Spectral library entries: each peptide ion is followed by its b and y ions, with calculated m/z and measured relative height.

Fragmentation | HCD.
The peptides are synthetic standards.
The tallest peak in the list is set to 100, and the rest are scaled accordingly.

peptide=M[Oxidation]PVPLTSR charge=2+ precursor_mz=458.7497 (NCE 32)
```
175.1190 = 4 <y1>
245.0954 = 16 <b2>
262.1510 = 5 <y2>
287.1714 = 12 <y5(2+)>
344.1638 = 23 <b3>
363.1987 = 5 <y3>
476.2827 = 3 <y4>
573.3355 = 100 <y5>
672.4039 = 11 <y6>
769.4567 = 13 <y7>
```

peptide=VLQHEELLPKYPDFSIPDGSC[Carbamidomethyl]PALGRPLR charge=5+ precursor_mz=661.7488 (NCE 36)
```
175.1190 = 17 <y1>
213.1598 = 3 <b2>
288.2030 = 1 <y2>
341.2183 = 2 <b3>
356.2348 = 1 <y6(2+)>
385.2558 = 10 <y3>
440.2798 = 13 <y8(2+)>
465.9102 = 27 <y13(3+)>
478.2773 = 6 <b4>
520.2951 = 6 <y9(2+)>
563.8111 = 7 <y10(2+)>
592.3218 = 100 <y11(2+)>
598.3784 = 2 <y5>
607.3198 = 9 <b5>
649.8353 = 62 <y12(2+)>
675.8745 = 3 <b11(2+)>
698.3617 = 90 <y13(2+)>
736.3624 = 20 <b6>
781.9143 = 4 <b13(2+)>
849.4465 = 34 <b7>
879.5523 = 5 <y8>
962.5306 = 32 <b8>
```

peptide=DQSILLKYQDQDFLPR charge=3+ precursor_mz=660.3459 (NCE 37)
```
175.1190 = 15 <y1>
244.0928 = 100 <b2>
272.1717 = 60 <y2>
331.1248 = 29 <b3>
385.2558 = 22 <y3>
444.2089 = 3 <b4>
532.3242 = 90 <y4>
557.2930 = 2 <b5>
591.2829 = 2 <y9(2+)>
647.3511 = 33 <y5>
655.3304 = 38 <y10(2+)>
711.8724 = 10 <y11(2+)>
768.4145 = 6 <y12(2+)>
775.4097 = 54 <y6>
824.9565 = 1 <y13(2+)>
868.4725 = 2 <y14(2+)>
890.4366 = 39 <y7>
961.5353 = 2 <b8>
1018.4952 = 43 <y8>
1181.5586 = 99 <y9>
1309.6536 = 31 <y10>
1422.7375 = 9 <y11>
1535.8217 = 2 <y12>
```

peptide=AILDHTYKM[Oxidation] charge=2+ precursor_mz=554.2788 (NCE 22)
```
166.0532 = 83 <y1>
185.1284 = 45 <b2>
294.1482 = 16 <y2>
298.2125 = 11 <b3>
348.1627 = 8 <y5(2+)>
405.6762 = 10 <y6(2+)>
413.2395 = 11 <b4>
457.2115 = 11 <y3>
462.2182 = 100 <y7(2+)>
471.7558 = 6 <b8(2+)>
518.7603 = 16 <y8(2+)>
550.2984 = 18 <b5>
558.2592 = 20 <y4>
651.3461 = 16 <b6>
695.3181 = 27 <y5>
810.3451 = 45 <y6>
814.4094 = 21 <b7>
923.4291 = 78 <y7>
942.5043 = 59 <b8>
```

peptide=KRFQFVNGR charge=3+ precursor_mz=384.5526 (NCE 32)
```
175.1190 = 45 <y1>
216.6395 = 6 <b3(2+)>
232.1404 = 15 <y2>
280.6688 = 2 <b4(2+)>
285.2033 = 3 <b2>
346.1833 = 100 <y3>
354.2030 = 4 <b5(2+)>
432.2718 = 7 <b3>
445.2518 = 51 <y4>
512.2778 = 13 <y8(2+)>
560.3303 = 11 <b4>
592.3202 = 24 <y5>
707.3987 = 8 <b5>
```

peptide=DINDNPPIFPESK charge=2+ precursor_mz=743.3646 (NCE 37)
```
147.1128 = 5 <y1>
229.1183 = 22 <b2>
234.1448 = 39 <y2>
343.1612 = 10 <b3>
363.1874 = 6 <y3>
409.2263 = 4 <y7(2+)>
457.7527 = 14 <y8(2+)>
458.1881 = 8 <b4>
460.2402 = 100 <y4>
572.2311 = 2 <b5>
607.3086 = 40 <y5>
669.2839 = 2 <b6>
720.3926 = 5 <y6>
817.4454 = 31 <y7>
914.4982 = 81 <y8>
1028.5411 = 4 <y9>
1143.5681 = 2 <y10>
```

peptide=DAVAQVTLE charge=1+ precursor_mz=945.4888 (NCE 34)
```
148.0604 = 2 <y1>
187.0713 = 28 <b2>
261.1445 = 9 <y2>
286.1397 = 100 <b3>
357.1768 = 56 <b4>
362.1922 = 4 <y3>
461.2606 = 2 <y4>
485.2354 = 34 <b5>
584.3038 = 15 <b6>
589.3192 = 1 <y5>
685.3515 = 5 <b7>
```

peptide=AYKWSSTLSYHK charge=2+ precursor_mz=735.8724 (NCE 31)
```
147.1128 = 9 <y1>
235.1077 = 8 <b2>
284.1717 = 25 <y2>
363.2027 = 13 <b3>
447.2350 = 9 <y3>
534.2671 = 16 <y4>
549.2820 = 27 <b4>
554.7747 = 5 <y9(2+)>
618.8222 = 52 <y10(2+)>
636.3140 = 6 <b5>
647.3511 = 5 <y5>
662.8196 = 4 <b11(2+)>
700.3539 = 9 <y11(2+)>
723.3461 = 2 <b6>
748.3988 = 11 <y6>
824.3937 = 2 <b7>
835.4308 = 23 <y7>
922.4629 = 76 <y8>
937.4778 = 2 <b8>
1108.5422 = 100 <y9>
1187.5731 = 3 <b10>
1236.6372 = 15 <y10>
1324.6321 = 1 <b11>
```

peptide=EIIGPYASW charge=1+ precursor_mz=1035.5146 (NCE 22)
```
243.1339 = 2 <b2>
363.1663 = 1 <y3>
413.2395 = 2 <b4>
623.2824 = 43 <y5>
673.3555 = 13 <b6>
680.3038 = 100 <y6>
744.3926 = 53 <b7>
793.3879 = 52 <y7>
831.4247 = 33 <b8>
```